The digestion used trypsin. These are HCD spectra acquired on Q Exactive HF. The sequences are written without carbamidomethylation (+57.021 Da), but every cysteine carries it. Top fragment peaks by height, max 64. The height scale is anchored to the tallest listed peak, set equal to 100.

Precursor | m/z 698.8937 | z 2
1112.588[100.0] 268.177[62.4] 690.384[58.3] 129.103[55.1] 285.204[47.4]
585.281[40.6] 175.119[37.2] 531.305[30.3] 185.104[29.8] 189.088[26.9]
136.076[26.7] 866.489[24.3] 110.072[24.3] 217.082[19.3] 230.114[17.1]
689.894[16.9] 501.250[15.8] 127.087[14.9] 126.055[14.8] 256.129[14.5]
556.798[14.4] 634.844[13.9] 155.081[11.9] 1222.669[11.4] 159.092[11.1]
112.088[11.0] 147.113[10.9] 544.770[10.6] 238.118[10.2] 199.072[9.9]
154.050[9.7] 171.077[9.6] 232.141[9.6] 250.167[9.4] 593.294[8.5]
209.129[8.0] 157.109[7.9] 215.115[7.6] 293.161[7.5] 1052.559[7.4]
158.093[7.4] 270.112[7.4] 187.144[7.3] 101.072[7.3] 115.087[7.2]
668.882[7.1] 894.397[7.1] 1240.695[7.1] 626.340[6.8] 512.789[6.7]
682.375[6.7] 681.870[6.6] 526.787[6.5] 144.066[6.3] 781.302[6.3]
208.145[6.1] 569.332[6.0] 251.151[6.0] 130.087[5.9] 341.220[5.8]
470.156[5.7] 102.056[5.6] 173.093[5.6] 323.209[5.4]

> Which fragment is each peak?
1112.588 y10, 268.177 b2-NH3, 690.384 precursor-NH3++, 285.204 b2, 175.119 y1, 531.305 y4, 866.489 b8, 689.894 precursor-H2O++, 127.087 int(PG-CO), 556.798 y10++, 634.844 y11++, 155.081 int(PG), 1222.669 b11, 159.092 imm W, 112.088 imm R-NH3, 232.141 y2, 157.109 y1-H2O, 215.115 y2-NH3, 1052.559 b9, 158.093 y1-NH3, 101.072 imm Q, 626.340 y11-NH3++, 526.787 b9++, 102.056 imm E

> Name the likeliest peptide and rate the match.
{"KRPGQGLEWIGR": "high"}

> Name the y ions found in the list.
y1, y2, y4, y10 and y11.

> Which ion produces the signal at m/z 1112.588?
At m/z 1112.588: y10, corresponding to the last 10 residues (PGQGLEWIGR), charge 1+.